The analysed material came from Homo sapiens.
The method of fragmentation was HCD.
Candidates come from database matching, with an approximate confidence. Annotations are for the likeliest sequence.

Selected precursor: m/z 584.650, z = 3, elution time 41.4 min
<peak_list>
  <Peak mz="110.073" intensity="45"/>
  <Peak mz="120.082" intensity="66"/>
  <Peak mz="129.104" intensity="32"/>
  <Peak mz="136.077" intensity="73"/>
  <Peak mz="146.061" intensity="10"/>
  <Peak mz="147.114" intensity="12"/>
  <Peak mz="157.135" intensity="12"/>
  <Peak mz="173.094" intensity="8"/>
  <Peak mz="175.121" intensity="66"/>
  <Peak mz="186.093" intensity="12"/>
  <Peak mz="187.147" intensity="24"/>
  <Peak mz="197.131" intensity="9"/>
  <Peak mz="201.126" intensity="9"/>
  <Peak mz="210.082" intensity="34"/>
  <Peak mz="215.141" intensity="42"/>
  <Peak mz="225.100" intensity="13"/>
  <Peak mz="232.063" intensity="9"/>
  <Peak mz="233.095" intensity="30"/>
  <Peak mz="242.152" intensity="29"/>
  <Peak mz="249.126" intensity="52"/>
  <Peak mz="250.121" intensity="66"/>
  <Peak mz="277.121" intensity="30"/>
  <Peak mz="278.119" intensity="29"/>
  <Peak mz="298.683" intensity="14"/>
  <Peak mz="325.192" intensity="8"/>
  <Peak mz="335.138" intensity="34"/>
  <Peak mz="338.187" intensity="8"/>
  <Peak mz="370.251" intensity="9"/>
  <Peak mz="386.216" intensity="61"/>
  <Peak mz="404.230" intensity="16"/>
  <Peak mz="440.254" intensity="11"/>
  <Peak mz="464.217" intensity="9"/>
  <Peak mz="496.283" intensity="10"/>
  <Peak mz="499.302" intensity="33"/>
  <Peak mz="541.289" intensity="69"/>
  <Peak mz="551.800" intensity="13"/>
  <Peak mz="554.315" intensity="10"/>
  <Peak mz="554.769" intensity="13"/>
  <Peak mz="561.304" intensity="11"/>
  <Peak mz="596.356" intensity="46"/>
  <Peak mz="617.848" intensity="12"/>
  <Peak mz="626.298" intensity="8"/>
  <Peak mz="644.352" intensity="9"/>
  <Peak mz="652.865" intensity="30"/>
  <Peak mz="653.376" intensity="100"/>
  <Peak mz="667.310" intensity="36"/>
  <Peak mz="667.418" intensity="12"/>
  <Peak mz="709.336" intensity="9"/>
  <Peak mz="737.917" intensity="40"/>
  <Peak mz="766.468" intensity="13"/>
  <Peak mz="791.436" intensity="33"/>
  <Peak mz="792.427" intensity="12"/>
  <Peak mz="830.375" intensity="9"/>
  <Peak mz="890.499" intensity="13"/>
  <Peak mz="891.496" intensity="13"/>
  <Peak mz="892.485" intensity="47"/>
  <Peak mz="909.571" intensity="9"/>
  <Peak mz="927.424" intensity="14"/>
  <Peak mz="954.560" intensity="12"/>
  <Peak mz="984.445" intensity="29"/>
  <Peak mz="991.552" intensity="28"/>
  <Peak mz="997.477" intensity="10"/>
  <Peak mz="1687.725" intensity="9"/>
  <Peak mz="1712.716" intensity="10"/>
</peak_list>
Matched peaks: 175.121 is y_1 | 404.230 is y_3 | 541.289 is y_4 | 791.436 is y_6 | 892.485 is y_7 | 991.552 is y_8 | 496.283 is y_8++ | 652.865 is y_11++ | 737.917 is y_13++ | 278.119 is b_2 | 335.138 is b_3 | 386.216 is y_3-H2O | 551.800 is y_9-H2O++ | 644.352 is y_11-NH3++ | 250.121 is a_2 | 242.152 is GLA internal | 338.187 is VTH internal | 110.073 is Imm-H | 136.077 is Imm-Y
Interpretation: NYGLAIEVTHLHQTR (confidence 0.99)
Bonds covered: 9 of 14
Protein match: Bone morphogenetic protein 4 (BMP4, P12644)
Neutral mass: 1750.928 Da